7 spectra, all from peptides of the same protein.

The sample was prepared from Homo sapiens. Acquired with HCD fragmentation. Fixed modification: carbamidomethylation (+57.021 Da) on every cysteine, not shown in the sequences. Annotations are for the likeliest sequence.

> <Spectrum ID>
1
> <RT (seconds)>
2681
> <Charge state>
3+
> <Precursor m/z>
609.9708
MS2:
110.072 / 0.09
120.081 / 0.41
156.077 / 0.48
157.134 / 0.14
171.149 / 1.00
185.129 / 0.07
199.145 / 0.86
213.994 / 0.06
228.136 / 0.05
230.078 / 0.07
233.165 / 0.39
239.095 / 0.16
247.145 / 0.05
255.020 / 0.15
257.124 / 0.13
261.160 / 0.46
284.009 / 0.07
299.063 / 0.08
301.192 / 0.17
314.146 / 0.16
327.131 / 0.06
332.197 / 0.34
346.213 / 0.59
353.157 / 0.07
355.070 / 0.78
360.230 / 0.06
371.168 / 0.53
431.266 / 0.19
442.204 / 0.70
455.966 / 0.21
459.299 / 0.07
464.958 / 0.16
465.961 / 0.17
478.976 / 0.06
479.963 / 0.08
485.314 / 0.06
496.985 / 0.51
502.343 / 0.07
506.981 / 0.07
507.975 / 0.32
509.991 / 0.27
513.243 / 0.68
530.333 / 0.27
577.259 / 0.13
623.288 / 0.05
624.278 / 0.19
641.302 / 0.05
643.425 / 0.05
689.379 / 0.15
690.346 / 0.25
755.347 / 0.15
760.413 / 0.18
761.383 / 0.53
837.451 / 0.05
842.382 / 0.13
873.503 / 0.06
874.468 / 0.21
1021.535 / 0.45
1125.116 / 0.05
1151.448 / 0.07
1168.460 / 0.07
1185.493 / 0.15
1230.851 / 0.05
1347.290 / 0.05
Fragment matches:
y1 +H 156.077
y2 +T 257.124
y3 +G 314.146
y4 +G 371.168
y5 +A 442.204
y6 +A 513.243
y7 +Q 641.302
y8 +N 755.347
y9 +S 842.382
y12 +NDN 1185.493
b2 +VV 199.145
b3 +F 346.213
b4 +L 459.299
b5 +A 530.333
b6 +I 643.425
y4-H2O 353.157
y7-H2O 623.288
y7-NH3 624.278
y12-NH3 1168.460
a2 171.149
a5 502.343
internal LA-CO 157.134
internal LA 185.129
internal IN 228.136
internal ND 230.078
internal FL-CO 233.165
internal VF 247.145
internal FL 261.160
internal FLA 332.197
internal VFL 360.230
internal VFLA 431.266
imm(H) 110.072
imm(F) 120.081
Sequences that fit:
  VVFLAINDNSNQAAGGTH: 99%

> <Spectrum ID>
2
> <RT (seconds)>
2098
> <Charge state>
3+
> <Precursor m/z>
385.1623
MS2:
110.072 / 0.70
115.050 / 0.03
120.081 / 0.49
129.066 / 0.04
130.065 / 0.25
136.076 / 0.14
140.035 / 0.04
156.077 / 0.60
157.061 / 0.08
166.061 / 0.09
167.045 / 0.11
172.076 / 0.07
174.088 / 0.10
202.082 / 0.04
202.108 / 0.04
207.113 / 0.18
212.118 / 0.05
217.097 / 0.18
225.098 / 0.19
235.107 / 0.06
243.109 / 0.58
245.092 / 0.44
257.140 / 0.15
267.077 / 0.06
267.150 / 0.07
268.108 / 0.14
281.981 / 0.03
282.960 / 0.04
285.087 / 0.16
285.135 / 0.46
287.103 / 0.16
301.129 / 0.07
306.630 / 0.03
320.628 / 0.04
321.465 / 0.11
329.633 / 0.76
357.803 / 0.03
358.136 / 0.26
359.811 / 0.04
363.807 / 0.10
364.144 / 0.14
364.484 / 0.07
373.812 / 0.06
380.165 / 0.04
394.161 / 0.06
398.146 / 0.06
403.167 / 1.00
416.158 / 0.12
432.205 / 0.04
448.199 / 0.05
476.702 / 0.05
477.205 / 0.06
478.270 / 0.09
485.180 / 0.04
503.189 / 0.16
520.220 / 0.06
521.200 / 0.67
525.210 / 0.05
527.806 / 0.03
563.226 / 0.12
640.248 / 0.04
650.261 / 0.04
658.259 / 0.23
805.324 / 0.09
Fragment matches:
y1 +H 156.077
y2 +S 243.109
y3 +D 358.136
y4 +Y 521.200
y5 +H 658.259
y5²⁺ 329.633
y6 +F 805.324
y6²⁺ 403.167
y7²⁺ +F 476.702
y8²⁺ +S 520.220
b2 +NS 202.082
y2-H2O 225.098
y4-H2O 503.189
y5-H2O 640.248
y5-H2O²⁺ 320.628
y6-H2O²⁺ 394.161
a2 174.088
internal SF-CO 207.113
internal SF-H2O 217.097
internal SF 235.107
internal FH-CO 257.140
internal FH 285.135
internal HY 301.129
internal HYD 416.158
internal FFH 432.205
internal FHY 448.199
internal FHYD 563.226
imm(H) 110.072
imm(F) 120.081
imm(Y) 136.076
y7²⁺ iso1 477.205
Sequences that fit:
  NSFFHYDSH: 99%

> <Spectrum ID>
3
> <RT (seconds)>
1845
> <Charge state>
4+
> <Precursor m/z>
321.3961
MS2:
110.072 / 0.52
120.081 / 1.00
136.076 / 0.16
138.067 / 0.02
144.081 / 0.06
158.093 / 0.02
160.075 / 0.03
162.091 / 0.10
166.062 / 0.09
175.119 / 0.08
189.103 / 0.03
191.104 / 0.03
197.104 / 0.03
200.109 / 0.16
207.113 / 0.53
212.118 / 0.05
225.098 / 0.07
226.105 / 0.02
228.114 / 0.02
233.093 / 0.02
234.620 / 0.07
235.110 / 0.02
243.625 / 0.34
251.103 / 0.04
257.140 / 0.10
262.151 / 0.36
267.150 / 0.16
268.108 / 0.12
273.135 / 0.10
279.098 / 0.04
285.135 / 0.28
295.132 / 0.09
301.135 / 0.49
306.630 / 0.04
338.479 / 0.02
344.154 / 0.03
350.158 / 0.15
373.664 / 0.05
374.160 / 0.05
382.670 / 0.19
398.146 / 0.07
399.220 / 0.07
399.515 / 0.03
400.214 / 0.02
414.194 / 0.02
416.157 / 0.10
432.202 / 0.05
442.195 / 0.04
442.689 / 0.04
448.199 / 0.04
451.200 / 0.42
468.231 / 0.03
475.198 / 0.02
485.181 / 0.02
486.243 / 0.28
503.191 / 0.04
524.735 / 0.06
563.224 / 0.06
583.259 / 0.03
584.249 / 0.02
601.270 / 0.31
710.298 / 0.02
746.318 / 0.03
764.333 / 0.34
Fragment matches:
y1 +R 175.119
y2 +S 262.151
y3²⁺ +H 200.109
y4 +S 486.243
y4²⁺ 243.625
y5 +D 601.270
y5²⁺ 301.135
y6 +Y 764.333
y6²⁺ 382.670
y7²⁺ +H 451.200
y7⁴⁺ 226.105
y8²⁺ +F 524.735
y8³⁺ 350.158
b2 +SF 235.110
y1-NH3 158.093
y3-H2O²⁺ 191.104
y4-H2O 468.231
y4-H2O²⁺ 234.620
y5-H2O 583.259
y5-NH3 584.249
y6-H2O 746.318
y6-H2O²⁺ 373.664
y6-NH3²⁺ 374.160
y7-H2O²⁺ 442.195
a2 207.113
internal SH-CO 197.104
internal SH 225.098
internal YD-CO 251.103
internal FH-CO 257.140
internal YD 279.098
internal FH 285.135
internal HYD 416.157
internal FFH 432.202
internal FHY 448.199
internal HYDS 503.191
internal FHYD 563.224
imm(H) 110.072
imm(F) 120.081
imm(Y) 136.076
Sequences that fit:
  SFFHYDSHSR: 99%

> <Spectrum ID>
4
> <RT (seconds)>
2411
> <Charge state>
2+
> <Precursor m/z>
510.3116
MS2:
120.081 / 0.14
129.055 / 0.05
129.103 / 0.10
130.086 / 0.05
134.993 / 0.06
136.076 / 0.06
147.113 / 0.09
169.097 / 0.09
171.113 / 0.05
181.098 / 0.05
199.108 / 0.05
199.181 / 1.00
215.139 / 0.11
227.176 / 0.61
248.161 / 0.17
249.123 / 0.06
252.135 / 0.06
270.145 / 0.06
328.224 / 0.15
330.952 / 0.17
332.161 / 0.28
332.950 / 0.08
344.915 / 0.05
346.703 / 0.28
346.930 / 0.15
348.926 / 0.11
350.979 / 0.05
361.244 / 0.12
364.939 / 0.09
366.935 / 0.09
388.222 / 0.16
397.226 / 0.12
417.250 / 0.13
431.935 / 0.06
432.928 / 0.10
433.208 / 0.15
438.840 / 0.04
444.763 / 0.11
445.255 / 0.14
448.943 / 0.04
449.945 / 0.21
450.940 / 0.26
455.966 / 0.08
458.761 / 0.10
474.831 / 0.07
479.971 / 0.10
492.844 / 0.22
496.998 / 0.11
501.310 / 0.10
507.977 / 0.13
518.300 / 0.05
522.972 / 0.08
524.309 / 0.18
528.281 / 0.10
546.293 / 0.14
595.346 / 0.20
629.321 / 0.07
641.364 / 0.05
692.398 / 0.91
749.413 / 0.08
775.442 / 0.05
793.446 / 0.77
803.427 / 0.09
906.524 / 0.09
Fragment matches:
y1 +K 147.113
y2 +T 248.161
y3 +I 361.244
y4 +Y 524.309
y5 +A 595.346
y6 +P 692.398
y6²⁺ 346.703
y7 +T 793.446
y7²⁺ 397.226
y8 +L 906.524
b2 +LL 227.176
b3 +T 328.224
y1-H2O 129.103
y1-NH3 130.086
y7-H2O 775.442
y7-H2O²⁺ 388.222
y8-H2O²⁺ 444.763
y8-NH3²⁺ 445.255
b6-H2O 641.364
a2 199.181
precursor-H2O²⁺ 501.310
internal PA 169.097
internal TP-CO 171.113
internal TP-H2O 181.098
internal TP 199.108
internal LT 215.139
internal TPA-H2O 252.135
internal TPA 270.145
internal PAY 332.161
internal TPAY 433.208
internal PAYIT 546.293
imm(Y) 136.076
Sequences that fit:
  LLTPAYITK: 99%

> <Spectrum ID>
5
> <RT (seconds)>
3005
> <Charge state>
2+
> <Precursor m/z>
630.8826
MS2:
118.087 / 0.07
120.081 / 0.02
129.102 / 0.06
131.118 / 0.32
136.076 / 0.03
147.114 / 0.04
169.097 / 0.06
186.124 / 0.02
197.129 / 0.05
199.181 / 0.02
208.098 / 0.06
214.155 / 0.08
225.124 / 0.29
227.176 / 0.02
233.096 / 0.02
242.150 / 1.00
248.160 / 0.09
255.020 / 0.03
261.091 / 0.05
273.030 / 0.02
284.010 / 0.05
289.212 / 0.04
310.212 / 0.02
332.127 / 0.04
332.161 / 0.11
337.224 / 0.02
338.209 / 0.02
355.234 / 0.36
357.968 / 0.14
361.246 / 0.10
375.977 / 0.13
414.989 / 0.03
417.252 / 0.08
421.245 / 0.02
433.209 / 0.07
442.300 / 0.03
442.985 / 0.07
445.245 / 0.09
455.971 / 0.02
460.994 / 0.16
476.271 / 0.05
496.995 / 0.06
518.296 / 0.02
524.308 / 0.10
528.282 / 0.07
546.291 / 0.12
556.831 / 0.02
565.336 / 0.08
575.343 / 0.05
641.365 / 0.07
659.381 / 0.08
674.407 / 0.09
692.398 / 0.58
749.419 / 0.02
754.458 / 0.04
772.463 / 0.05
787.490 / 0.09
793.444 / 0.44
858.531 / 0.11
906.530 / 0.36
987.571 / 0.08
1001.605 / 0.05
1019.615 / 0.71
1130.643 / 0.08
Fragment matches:
y1 +K 147.114
y2 +T 248.160
y3 +I 361.246
y4 +Y 524.308
y6 +PA 692.398
y7 +T 793.444
y8 +L 906.530
y9 +L 1019.615
b2 +LQ 242.150
b3 +L 355.234
y1-H2O 129.102
y9-H2O 1001.605
y10-NH3 1130.643
y10-H2O²⁺ 565.336
b2-NH3 225.124
b3-H2O 337.224
b3-NH3 338.209
a2 214.155
internal PA 169.097
internal LL-CO 199.181
internal LL 227.176
internal PAY 332.161
internal TPAY 433.209
internal PAYI 445.245
internal PAYIT 546.291
imm(Y) 136.076
Sequences that fit:
  LQLLTPAYITK: 99%

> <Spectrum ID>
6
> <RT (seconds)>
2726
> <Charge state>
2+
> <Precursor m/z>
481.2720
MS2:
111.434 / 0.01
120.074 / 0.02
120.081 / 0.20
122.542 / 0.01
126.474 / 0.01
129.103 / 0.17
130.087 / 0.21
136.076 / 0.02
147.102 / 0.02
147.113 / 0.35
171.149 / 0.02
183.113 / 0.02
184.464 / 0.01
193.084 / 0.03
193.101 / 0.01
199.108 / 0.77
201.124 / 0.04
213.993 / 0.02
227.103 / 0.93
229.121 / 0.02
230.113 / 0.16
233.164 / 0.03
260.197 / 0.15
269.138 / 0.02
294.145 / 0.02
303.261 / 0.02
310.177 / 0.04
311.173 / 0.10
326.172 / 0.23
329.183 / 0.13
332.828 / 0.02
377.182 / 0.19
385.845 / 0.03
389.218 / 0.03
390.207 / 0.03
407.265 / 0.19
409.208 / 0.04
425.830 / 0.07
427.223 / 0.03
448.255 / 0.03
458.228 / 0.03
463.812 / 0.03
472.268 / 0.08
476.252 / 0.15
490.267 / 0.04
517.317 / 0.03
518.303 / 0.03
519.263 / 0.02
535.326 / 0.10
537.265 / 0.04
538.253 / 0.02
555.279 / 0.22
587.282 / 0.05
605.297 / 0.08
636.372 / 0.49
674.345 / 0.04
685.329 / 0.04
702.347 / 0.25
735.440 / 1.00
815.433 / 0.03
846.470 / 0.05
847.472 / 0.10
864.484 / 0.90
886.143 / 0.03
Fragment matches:
y1 +K 147.113
y2 +I 260.197
y3 +F 407.265
y4 +Q 535.326
y5 +T 636.372
y6 +V 735.440
y7 +E 864.484
b2 +PE 227.103
b3 +V 326.172
b4 +T 427.223
b5 +Q 555.279
b6 +F 702.347
b7 +I 815.433
y1-H2O 129.103
y1-NH3 130.087
y4-H2O 517.317
y4-NH3 518.303
y5-NH3²⁺ 310.177
y7-H2O 846.470
b4-H2O 409.208
b5-H2O 537.265
b5-NH3 538.253
a2 199.108
precursor-H2O²⁺ 472.268
internal VT-H2O 183.113
internal VT 201.124
internal EV 229.121
internal TQ 230.113
internal VTQ-H2O 311.173
internal VTQ 329.183
internal TQF 377.182
internal QFI 389.218
internal EVTQ 458.228
internal VTQF 476.252
internal TQFI 490.267
imm(F) 120.081
Sequences that fit:
  PEVTQFIK: 99%

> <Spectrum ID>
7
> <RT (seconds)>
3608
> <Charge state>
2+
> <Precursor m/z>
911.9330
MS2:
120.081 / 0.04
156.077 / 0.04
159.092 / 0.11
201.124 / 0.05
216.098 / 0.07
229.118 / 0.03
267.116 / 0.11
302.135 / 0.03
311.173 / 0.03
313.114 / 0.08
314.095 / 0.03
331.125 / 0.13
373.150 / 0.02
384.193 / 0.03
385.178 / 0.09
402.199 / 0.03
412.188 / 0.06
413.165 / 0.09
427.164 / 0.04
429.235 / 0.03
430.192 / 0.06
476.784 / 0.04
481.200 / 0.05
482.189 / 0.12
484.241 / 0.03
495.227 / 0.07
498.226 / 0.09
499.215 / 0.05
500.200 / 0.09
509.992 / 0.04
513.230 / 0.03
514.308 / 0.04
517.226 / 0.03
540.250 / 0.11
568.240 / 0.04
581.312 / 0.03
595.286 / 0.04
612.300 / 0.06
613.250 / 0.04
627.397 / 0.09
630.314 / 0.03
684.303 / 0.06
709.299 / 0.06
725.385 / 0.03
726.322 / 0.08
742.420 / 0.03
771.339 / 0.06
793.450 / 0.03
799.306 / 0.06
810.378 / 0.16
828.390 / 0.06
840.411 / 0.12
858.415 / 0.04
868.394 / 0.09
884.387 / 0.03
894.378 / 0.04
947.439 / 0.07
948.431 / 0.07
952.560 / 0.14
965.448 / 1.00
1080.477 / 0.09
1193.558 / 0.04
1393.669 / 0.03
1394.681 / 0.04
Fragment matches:
y1 +H 156.077
y4 +LND 498.226
y5 +W 684.303
y6 +S 771.339
y7 +P 868.394
y8 +P 965.448
y9 +D 1080.477
y10 +L 1193.558
y12 +SL 1393.669
b2 +QS 216.098
b3 +D 331.125
b4 +V 430.192
b5 +S 517.226
b6 +L 630.314
b8 +LD 858.415
y4-NH3 481.200
y8-H2O 947.439
y8-NH3 948.431
b3-H2O 313.114
b3-NH3 314.095
b4-H2O 412.188
b4-NH3 413.165
b5-H2O 499.215
b5-NH3 500.200
b6-H2O 612.300
b7-H2O 725.385
b8-H2O 840.411
a4 402.199
internal SL 201.124
internal LD 229.118
internal SDV 302.135
internal SLLD 429.235
internal PPSWL 581.312
imm(W) 159.092
y12 iso1 1394.681
Sequences that fit:
  QSDVSLLDPPSWLNDH: 99%

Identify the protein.
Sentrin-specific protease 8 (SENP8, Q96LD8).

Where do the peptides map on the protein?
QSDVSLLDPPSWLNDH (15-30), PEVTQFIK (56-63), VVFLAINDNSNQAAGGTH (85-102), NSFFHYDSH (113-121), SFFHYDSHSR (114-123), LQLLTPAYITK (187-197), LLTPAYITK (189-197).

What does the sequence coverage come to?
Together they cover 64 out of 212 residues (30%).